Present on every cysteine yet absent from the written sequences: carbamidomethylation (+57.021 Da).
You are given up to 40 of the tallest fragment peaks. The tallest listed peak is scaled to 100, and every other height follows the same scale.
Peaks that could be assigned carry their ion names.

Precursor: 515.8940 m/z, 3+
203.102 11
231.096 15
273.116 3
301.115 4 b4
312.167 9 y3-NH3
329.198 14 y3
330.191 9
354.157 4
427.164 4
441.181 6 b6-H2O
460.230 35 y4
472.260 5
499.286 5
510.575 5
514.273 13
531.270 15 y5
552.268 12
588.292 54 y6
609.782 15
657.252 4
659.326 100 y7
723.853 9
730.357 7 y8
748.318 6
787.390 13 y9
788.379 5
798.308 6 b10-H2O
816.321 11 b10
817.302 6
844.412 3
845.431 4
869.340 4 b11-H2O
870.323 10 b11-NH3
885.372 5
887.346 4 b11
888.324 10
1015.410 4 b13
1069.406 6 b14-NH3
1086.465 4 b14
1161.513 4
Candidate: GEGGASGENGAAGAMGPR - good, 90%
PTMs: none; Formula: C59H96N22O25S; Calculated monoisotopic mass: 1544.6638 Da; Precursor error: -2.3 ppm; Share of listed intensity explained: 66%; Observed mass: 1544.660 Da; Order taken from the database: G1-G4, A5-N9, G16-R18

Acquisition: Species sampled: Oncorhynchus mykiss. Proteolysis: trypsin. Mass spectrometer: TripleTOF 5600.